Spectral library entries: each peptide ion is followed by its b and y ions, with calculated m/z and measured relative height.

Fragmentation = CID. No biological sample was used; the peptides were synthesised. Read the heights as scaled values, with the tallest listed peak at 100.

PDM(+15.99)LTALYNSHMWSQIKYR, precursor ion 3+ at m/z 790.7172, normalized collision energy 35
1. 290.184 = 1 <y4^2>
2. 338.182 = 4 <y2>
3. 354.214 = 1 <y5^2>
4. 360.122 = 15 <b3>
5. 466.277 = 7 <y3>
6. 473.206 = 9 <b4>
7. 490.769 = 1 <y7^2>
8. 556.289 = 8 <y8^2>
9. 574.254 = 6 <b5>
10. 579.361 = 4 <y4>
11. 624.819 = 7 <y9^2>
12. 630.290 = 11 <b11^2>
13. 645.291 = 6 <b6>
14. 668.335 = 12 <y10^2>
15. 695.810 = 4 <b12^2>
16. 707.420 = 6 <y5>
17. 725.356 = 22 <y11^2>
18. 758.375 = 19 <b7>
19. 794.452 = 4 <y6>
20. 806.888 = 40 <y12^2>
21. 832.366 = 2 <b14^2>
22. 863.430 = 41 <y13^2>
23. 898.949 = 71 <y14^2>
24. 921.439 = 3 <b8>
25. 949.473 = 100 <y15^2>
26. 952.937 = 3 <b16^2>
27. 980.531 = 18 <y7>
28. 1016.985 = 4 <b17^2>
29. 1035.482 = 4 <b9>
30. 1098.516 = 6 <b18^2>
31. 1111.572 = 12 <y8>
32. 1122.514 = 3 <b10>
33. 1137.046 = 21 <y18^2>
34. 1248.631 = 2 <y9>
35. 1259.573 = 2 <b11>
36. 1335.663 = 2 <y10>
37. 1390.613 = 1 <b12>
38. 1449.706 = 1 <y11>
39. 1576.692 = 1 <b13>
40. 1612.769 = 1 <y12>

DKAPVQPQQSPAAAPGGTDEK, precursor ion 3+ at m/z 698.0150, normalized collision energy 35
1. 244.129 = 3 <b2>
2. 256.147 = 1 <b5^2>
3. 275.129 = 1 <y5^2>
4. 276.155 = 3 <y2>
5. 315.166 = 4 <b3>
6. 320.177 = 1 <b6^2>
7. 352.167 = 8 <y7^2>
8. 387.685 = 1 <y8^2>
9. 391.182 = 1 <y3>
10. 412.219 = 1 <b4>
11. 423.204 = 1 <y9^2>
12. 432.732 = 1 <b8^2>
13. 458.722 = 1 <y10^2>
14. 492.230 = 1 <y4>
15. 496.762 = 5 <b9^2>
16. 507.249 = 35 <y11^2>
17. 511.287 = 11 <b5>
18. 540.278 = 26 <b10^2>
19. 549.251 = 2 <y5>
20. 550.765 = 9 <y12^2>
21. 588.804 = 4 <b11^2>
22. 606.273 = 6 <y6>
23. 614.794 = 3 <y13^2>
24. 624.323 = 12 <b12^2>
25. 639.346 = 43 <b6>
26. 659.841 = 22 <b13^2>
27. 678.823 = 5 <y14^2>
28. 703.326 = 19 <y7>
29. 727.350 = 100 <y15^2>
30. 736.399 = 1 <b7>
31. 743.886 = 1 <b15^2>
32. 772.397 = 1 <b16^2>
33. 774.363 = 18 <y8>
34. 791.379 = 18 <y16^2>
35. 800.908 = 1 <b17^2>
36. 840.913 = 1 <y17^2>
37. 845.400 = 14 <y9>
38. 851.431 = 1 <b18^2>
39. 864.457 = 3 <b8>
40. 889.439 = 20 <y18^2>
41. 908.945 = 2 <b19^2>
42. 916.437 = 8 <y10>
43. 924.958 = 23 <y19^2>
44. 973.466 = 1 <b20^2>
45. 992.516 = 5 <b9>
46. 1013.490 = 32 <y11>
47. 1079.548 = 19 <b10>
48. 1100.522 = 6 <y12>
49. 1176.601 = 1 <b11>
50. 1228.580 = 1 <y13>
51. 1247.638 = 1 <b12>
52. 1318.675 = 1 <b13>
53. 1356.639 = 1 <y14>
54. 1389.712 = 3 <b14>
55. 1453.692 = 1 <y15>
56. 1486.765 = 1 <b15>
57. 1581.750 = 1 <y16>

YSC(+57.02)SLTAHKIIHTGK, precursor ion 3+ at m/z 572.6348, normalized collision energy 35
1. 204.134 = 1 <y2>
2. 221.624 = 1 <y4^2>
3. 251.103 = 12 <b2>
4. 278.166 = 1 <y5^2>
5. 305.182 = 3 <y3>
6. 398.756 = 3 <y7^2>
7. 411.133 = 3 <b3>
8. 442.241 = 3 <y4>
9. 467.285 = 2 <y8^2>
10. 498.165 = 4 <b4>
11. 502.804 = 6 <y9^2>
12. 524.748 = 3 <b9^2>
13. 553.327 = 9 <y10^2>
14. 555.325 = 14 <y5>
15. 581.290 = 2 <b10^2>
16. 609.870 = 9 <y11^2>
17. 611.249 = 2 <b5>
18. 637.832 = 3 <b11^2>
19. 653.385 = 17 <y12^2>
20. 668.409 = 7 <y6>
21. 706.361 = 4 <b12^2>
22. 712.297 = 2 <b6>
23. 733.401 = 100 <y13^2>
24. 756.885 = 2 <b13^2>
25. 776.917 = 52 <y14^2>
26. 783.334 = 1 <b7>
27. 785.396 = 6 <b14^2>
28. 796.504 = 2 <y7>
29. 920.393 = 1 <b8>
30. 1004.600 = 1 <y9>
31. 1048.488 = 1 <b9>

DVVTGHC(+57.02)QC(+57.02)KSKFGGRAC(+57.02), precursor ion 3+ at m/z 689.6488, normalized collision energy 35
1. 203.597 = 1 <y3^2>
2. 215.103 = 6 <b2>
3. 232.108 = 1 <y4^2>
4. 250.086 = 1 <y2>
5. 305.153 = 1 <b6^2>
6. 314.171 = 5 <b3>
7. 334.153 = 1 <y6^2>
8. 385.169 = 1 <b7^2>
9. 398.200 = 3 <y7^2>
10. 406.187 = 1 <y3>
11. 415.219 = 3 <b4>
12. 441.716 = 3 <y8^2>
13. 449.198 = 2 <b8^2>
14. 463.208 = 3 <y4>
15. 472.240 = 2 <b5>
16. 505.764 = 4 <y9^2>
17. 520.230 = 23 <y5>
18. 529.213 = 4 <b9^2>
19. 585.779 = 47 <y10^2>
20. 593.261 = 4 <b10^2>
21. 609.299 = 11 <b6>
22. 636.777 = 37 <b11^2>
23. 649.808 = 9 <y11^2>
24. 667.298 = 51 <y6>
25. 700.824 = 7 <b12^2>
26. 729.824 = 19 <y12^2>
27. 769.330 = 5 <b7>
28. 774.358 = 12 <b13^2>
29. 795.393 = 10 <y7>
30. 798.353 = 32 <y13^2>
31. 802.869 = 4 <b14^2>
32. 826.864 = 67 <y14^2>
33. 831.380 = 3 <b15^2>
34. 877.388 = 100 <y15^2>
35. 882.425 = 16 <y8>
36. 897.388 = 7 <b8>
37. 909.430 = 4 <b16^2>
38. 926.922 = 54 <y16^2>
39. 944.949 = 7 <b17^2>
40. 976.456 = 1 <y17^2>
41. 1010.520 = 4 <y9>
42. 1057.419 = 4 <b9>
43. 1170.551 = 1 <y10>
44. 1185.514 = 5 <b10>
45. 1272.546 = 1 <b11>
46. 1298.609 = 1 <y11>
47. 1400.641 = 1 <b12>
48. 1458.640 = 1 <y12>

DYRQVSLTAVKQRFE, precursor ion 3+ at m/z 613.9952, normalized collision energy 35
1. 218.103 = 1 <b3^2>
2. 226.119 = 1 <y3^2>
3. 279.098 = 1 <b2>
4. 290.148 = 1 <y4^2>
5. 295.129 = 4 <y2>
6. 331.666 = 1 <b5^2>
7. 354.195 = 20 <y5^2>
8. 375.182 = 3 <b6^2>
9. 403.730 = 17 <y6^2>
10. 431.725 = 3 <b7^2>
11. 435.199 = 4 <b3>
12. 439.248 = 16 <y7^2>
13. 451.230 = 18 <y3>
14. 482.248 = 8 <b8^2>
15. 489.772 = 23 <y8^2>
16. 517.767 = 11 <b9^2>
17. 546.314 = 5 <y9^2>
18. 563.257 = 5 <b4>
19. 567.301 = 4 <b10^2>
20. 579.289 = 100 <y4>
21. 589.830 = 8 <y10^2>
22. 639.364 = 5 <y11^2>
23. 662.326 = 10 <b5>
24. 695.378 = 8 <b12^2>
25. 703.394 = 11 <y12^2>
26. 707.383 = 84 <y5>
27. 749.358 = 14 <b6>
28. 773.428 = 14 <b13^2>
29. 781.444 = 5 <y13^2>
30. 806.452 = 41 <y6>
31. 846.963 = 9 <b14^2>
32. 862.442 = 16 <b7>
33. 877.489 = 26 <y7>
34. 963.489 = 10 <b8>
35. 978.537 = 12 <y8>
36. 1034.526 = 26 <b9>
37. 1091.621 = 3 <y9>
38. 1133.595 = 27 <b10>
39. 1178.653 = 1 <y10>
40. 1261.690 = 1 <b11>